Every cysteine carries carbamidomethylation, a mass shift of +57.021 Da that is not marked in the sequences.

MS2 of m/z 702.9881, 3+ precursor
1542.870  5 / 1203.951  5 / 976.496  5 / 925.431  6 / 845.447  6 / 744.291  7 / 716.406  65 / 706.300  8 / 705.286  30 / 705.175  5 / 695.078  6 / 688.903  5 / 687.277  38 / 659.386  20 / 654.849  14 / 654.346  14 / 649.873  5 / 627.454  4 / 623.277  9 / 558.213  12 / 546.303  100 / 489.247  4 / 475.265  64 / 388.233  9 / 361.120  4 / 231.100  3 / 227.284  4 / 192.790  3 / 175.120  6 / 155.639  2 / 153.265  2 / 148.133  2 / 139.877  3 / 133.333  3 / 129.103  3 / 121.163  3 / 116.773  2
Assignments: 546.303 = y6, 716.406 = y8, 475.265 = y5, 687.277 = b6-H2O, 705.286 = b6, 659.386 = y7, 388.233 = y4, 845.447 = y9, 175.120 = y1, 231.100 = a2
Hits:
  EENKGM(+15.99)PSGGGSDEGLASAAAR - 90%
Elemental formula: C82H135N27O36S; Calculated mass: 2105.9284 Da; Precursor mass error: +6.7 ppm; Backbone bonds with an ion: 8 of 21; Protein match: Cyclin-dependent kinase 4 inhibitor B (CDKN2B, P42772); Organism: Homo sapiens; Measured neutral mass: 2105.942 Da; Order taken from the database: E1-M6, P7-D13

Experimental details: Biological source: Homo sapiens. Enzyme: trypsin. The peptide ions were fragmented by HCD.